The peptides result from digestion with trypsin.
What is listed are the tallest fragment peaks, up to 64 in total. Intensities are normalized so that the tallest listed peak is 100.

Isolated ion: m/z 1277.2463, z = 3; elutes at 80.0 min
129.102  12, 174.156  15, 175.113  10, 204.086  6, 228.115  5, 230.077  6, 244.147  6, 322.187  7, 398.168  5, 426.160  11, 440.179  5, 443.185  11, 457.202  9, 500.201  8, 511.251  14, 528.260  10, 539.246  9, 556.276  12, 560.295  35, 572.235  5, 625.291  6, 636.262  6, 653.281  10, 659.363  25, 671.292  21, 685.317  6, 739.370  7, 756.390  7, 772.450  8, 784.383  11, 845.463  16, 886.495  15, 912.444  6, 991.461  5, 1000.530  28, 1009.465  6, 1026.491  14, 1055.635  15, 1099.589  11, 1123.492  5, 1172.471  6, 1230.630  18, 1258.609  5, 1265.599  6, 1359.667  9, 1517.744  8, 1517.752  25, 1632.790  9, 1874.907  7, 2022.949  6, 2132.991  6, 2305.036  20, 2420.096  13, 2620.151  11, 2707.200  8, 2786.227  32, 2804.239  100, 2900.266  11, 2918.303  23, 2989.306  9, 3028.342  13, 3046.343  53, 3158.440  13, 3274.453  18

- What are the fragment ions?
  322.187 -> y2; 560.295 -> y4; 659.363 -> y5; 772.450 -> y6; 886.495 -> y7; 1000.530 -> y8; 1099.589 -> y9; 1230.630 -> y10; 1359.667 -> y11; 1517.752 -> y13; 1632.790 -> y14; 1874.907 -> y16; 2132.991 -> y18; 2305.036 -> y20; 2420.096 -> y21; 2620.151 -> y23; 2707.200 -> y24; 2804.239 -> y25; 2918.303 -> y26; 2989.306 -> y27; 3046.343 -> y28; 3274.453 -> y30; 443.185 -> b5; 556.276 -> b6; 671.292 -> b7; 784.383 -> b8; 912.444 -> b10; 1026.491 -> b11; 2786.227 -> y25-H2O; 2900.266 -> y26-H2O; 3028.342 -> y28-H2O; 426.160 -> b5-NH3; 539.246 -> b6-NH3; 653.281 -> b7-H2O; 1009.465 -> b11-NH3; 129.102 -> a2; 756.390 -> a8; 230.077 -> internal-DN; 500.201 -> internal-PSAED

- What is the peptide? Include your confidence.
  1) VGGDNIDIGANPSAEDGDEELEDGTEMVNNIVHTFR | confident